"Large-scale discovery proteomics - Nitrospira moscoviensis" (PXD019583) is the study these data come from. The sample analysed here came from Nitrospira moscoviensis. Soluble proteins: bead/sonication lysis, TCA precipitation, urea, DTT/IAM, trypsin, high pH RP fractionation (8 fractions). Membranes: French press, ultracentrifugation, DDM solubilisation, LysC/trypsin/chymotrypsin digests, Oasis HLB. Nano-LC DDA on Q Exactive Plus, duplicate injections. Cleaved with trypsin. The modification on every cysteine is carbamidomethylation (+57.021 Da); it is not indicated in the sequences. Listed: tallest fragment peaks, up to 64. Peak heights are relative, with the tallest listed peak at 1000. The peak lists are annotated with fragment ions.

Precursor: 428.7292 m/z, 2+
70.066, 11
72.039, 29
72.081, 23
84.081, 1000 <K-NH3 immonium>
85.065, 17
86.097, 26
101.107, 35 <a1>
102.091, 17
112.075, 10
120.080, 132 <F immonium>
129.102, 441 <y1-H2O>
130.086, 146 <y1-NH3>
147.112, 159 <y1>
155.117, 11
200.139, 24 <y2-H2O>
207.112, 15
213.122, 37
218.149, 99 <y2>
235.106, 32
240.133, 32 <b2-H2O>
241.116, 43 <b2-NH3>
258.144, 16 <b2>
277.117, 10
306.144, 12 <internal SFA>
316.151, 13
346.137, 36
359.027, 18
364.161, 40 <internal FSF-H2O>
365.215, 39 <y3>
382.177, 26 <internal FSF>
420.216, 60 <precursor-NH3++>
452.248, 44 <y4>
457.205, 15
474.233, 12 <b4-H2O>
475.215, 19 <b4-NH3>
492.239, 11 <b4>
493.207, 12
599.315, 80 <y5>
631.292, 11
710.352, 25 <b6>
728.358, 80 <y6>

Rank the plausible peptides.
KEFSFAK
ID confidence: 99%
Close rivals: nothing close

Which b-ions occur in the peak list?
b2, b4 and b6.